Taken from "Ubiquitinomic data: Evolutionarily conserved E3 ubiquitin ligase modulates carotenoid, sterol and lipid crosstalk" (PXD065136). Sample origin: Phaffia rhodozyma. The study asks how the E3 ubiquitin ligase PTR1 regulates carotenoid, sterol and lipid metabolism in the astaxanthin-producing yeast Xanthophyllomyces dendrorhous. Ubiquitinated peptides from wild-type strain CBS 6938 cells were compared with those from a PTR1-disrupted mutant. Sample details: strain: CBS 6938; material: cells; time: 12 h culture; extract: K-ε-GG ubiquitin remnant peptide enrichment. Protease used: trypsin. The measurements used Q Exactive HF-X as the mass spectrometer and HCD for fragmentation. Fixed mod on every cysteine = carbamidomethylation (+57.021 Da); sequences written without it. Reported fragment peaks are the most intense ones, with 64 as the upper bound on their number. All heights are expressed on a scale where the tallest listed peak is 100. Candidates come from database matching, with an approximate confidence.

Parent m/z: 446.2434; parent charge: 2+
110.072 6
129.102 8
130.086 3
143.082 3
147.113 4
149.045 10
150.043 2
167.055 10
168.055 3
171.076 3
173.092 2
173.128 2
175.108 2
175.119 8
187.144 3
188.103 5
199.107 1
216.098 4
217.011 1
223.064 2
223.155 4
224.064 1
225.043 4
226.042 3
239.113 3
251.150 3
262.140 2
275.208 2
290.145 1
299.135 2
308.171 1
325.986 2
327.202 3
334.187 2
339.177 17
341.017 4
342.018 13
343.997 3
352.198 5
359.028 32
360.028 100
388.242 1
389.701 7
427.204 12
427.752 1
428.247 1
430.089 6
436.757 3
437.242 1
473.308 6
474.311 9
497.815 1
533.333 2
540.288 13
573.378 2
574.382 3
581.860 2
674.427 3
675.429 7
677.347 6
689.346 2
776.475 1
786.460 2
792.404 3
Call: LTHIHDR
Probability: 99%
Formula: C38H62N14O11 | Theoretical neutral mass: 890.4722 Da | Error: -0.0 ppm | Share of listed intensity explained: 22% | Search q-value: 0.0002 | Protein match: Proteasome subunit beta (A0A0F7SSQ7) | Observed mass: 890.472 Da
Fragment ions:
110.072 6 imm. H
129.102 8 n/a
130.086 3 n/a
143.082 3 n/a
147.113 4 n/a
149.045 10 n/a
150.043 2 n/a
167.055 10 n/a
168.055 3 n/a
171.076 3 n/a
173.092 2 n/a
173.128 2 n/a
175.108 2 n/a
175.119 8 y1
187.144 3 a2
188.103 5 n/a
199.107 1 n/a
216.098 4 n/a
217.011 1 n/a
223.064 2 n/a
223.155 4 n/a
224.064 1 n/a
225.043 4 n/a
226.042 3 n/a
239.113 3 n/a
251.150 3 n/a
262.140 2 n/a
275.208 2 n/a
290.145 1 y2
299.135 2 n/a
308.171 1 n/a
325.986 2 n/a
327.202 3 n/a
334.187 2 b3-18
339.177 17 y5^2
341.017 4 n/a
342.018 13 n/a
343.997 3 n/a
352.198 5 b3
359.028 32 n/a
360.028 100 n/a
388.242 1 n/a
389.701 7 y6^2
427.204 12 y3
427.752 1 n/a
428.247 1 n/a
430.089 6 n/a
436.757 3 n/a
437.242 1 precursor-18^2
473.308 6 n/a
474.311 9 n/a
497.815 1 n/a
533.333 2 n/a
540.288 13 y4
573.378 2 n/a
574.382 3 n/a
581.860 2 n/a
674.427 3 n/a
675.429 7 n/a
677.347 6 y5
689.346 2 n/a
776.475 1 n/a
786.460 2 n/a
792.404 3 n/a